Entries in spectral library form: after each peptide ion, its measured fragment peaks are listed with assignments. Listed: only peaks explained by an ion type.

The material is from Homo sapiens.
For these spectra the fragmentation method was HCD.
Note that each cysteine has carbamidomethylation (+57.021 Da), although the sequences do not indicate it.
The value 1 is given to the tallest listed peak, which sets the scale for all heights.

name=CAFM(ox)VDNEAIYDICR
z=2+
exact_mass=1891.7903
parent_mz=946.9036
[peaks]
[102.055, 0.06] imm. E;
[120.081, 0.38] imm. F;
[133.043, 0.21] a(1);
[136.076, 0.22] imm. Y;
[158.092, 0.05] y(1)-17;
[175.119, 0.32] y(1);
[204.080, 0.48] a(2);
[219.116, 0.13] int M(ox)V-28;
[232.075, 0.62] b(2);
[247.109, 0.08] int M(ox)V;
[274.121, 0.05] int IC;
[295.111, 0.21] int FM(ox);
[315.129, 0.06] int NEA;
[318.123, 0.13] y(2)-17;
[335.149, 0.21] y(2);
[366.147, 0.06] int AFM(ox);
[379.144, 1.00] b(3);
[430.155, 0.07] int DNEA;
[448.234, 0.70] y(3);
[462.178, 0.05] b(4)-64;
[526.177, 0.22] b(4);
[563.261, 0.28] y(4);
[676.275, 0.06] b(6)-64;
[726.324, 0.51] y(5);
[839.410, 0.28] y(6);
[910.446, 0.44] y(7);
[1021.472, 0.06] y(8)-18;
[1039.488, 0.19] y(8);
[1136.498, 0.06] y(9)-17;
[1153.532, 0.37] y(9);
[1251.527, 0.06] y(10)-17;
[1268.558, 0.47] y(10);
[1367.630, 0.28] y(11);
[1450.669, 0.14] y(12)-64
Confidence: very strong

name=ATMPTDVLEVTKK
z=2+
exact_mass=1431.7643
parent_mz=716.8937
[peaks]
[104.053, 0.65] imm. M;
[129.102, 0.13] y(1)-18;
[130.086, 0.03] y(1)-17;
[145.097, 0.09] a(2);
[147.113, 0.08] y(1);
[155.081, 0.07] b(2)-18;
[171.113, 0.06] int PT-28;
[173.092, 0.19] b(2);
[181.097, 0.02] int PT-18;
[199.108, 0.07] int PT;
[201.106, 0.01] int MP-28;
[229.100, 0.01] int MP;
[230.150, 0.04] int TK;
[275.208, 0.04] y(2);
[286.121, 0.21] b(3)-18;
[296.123, 0.02] int PTD-18;
[304.133, 0.01] b(3);
[314.137, 0.11] int PTD;
[330.150, 0.02] int TMP;
[376.255, 0.09] y(3);
[413.204, 0.09] int PTDV;
[445.176, 0.03] int MPTD;
[475.324, 0.08] y(4);
[507.793, 0.03] y(9)-18(2+);
[516.800, 0.05] y(9)(2+);
[526.289, 0.05] int PTDVL;
[556.324, 0.06] y(10)-18(2+);
[565.327, 1.00] y(10)(2+);
[604.366, 0.10] y(5);
[621.840, 0.02] y(11)-18(2+);
[622.346, 0.03] y(11)-18(2+) 13C;
[630.847, 0.28] y(11)(2+);
[655.330, 0.09] int PTDVLE;
[707.886, 0.02] prec-18(2+);
[708.378, 0.02] prec-17(2+);
[816.518, 0.11] y(7);
[931.546, 0.19] y(8);
[1014.590, 0.02] y(9)-18;
[1032.594, 0.25] y(9);
[1111.638, 0.07] y(10)-18;
[1129.647, 1.00] y(10);
[1260.684, 0.10] y(11)
Confidence: very strong